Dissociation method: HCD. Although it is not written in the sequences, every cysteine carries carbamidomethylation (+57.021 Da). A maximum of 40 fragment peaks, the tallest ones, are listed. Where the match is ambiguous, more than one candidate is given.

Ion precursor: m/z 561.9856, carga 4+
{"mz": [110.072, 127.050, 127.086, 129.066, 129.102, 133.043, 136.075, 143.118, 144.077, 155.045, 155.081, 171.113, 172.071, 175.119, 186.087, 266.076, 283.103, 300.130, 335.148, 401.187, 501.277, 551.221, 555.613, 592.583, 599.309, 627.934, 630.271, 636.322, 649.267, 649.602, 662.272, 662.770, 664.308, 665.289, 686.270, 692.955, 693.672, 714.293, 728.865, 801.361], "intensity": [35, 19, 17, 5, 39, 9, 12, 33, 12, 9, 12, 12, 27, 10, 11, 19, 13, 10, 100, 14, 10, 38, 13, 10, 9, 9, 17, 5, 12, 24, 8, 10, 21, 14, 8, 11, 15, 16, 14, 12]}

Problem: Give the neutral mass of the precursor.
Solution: 2243.913 Da, from (m/z − 1.00728) × 4.

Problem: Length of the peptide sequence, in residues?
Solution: The peptide is 19 residues long.

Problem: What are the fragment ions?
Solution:
y1: 175.12
y2: 335.15
y4: 551.22
y5: 664.31
y6: 801.36
y6++: 401.19
y11++: 662.27
y15+++: 630.27
b2: 172.07
b3: 300.13
b12++: 649.27
b2-NH3: 155.05
b3-NH3: 283.10
a2: 144.08
internal-GQ: 186.09
Imm-H: 110.07
Imm-C(cam): 133.04
Imm-Y: 136.08
y11++ M+1: 662.77

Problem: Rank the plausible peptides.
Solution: {"NGQGNCYKSNSSM[+15.9949]HITDCR": 0.99}

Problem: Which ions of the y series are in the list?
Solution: y1, y2, y4, y5, y6, y11 and y15.

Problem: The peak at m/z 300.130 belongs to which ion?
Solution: The peak at m/z 300.130 is assigned to b3, which represents the first 3 residues (NGQ), charge 1+.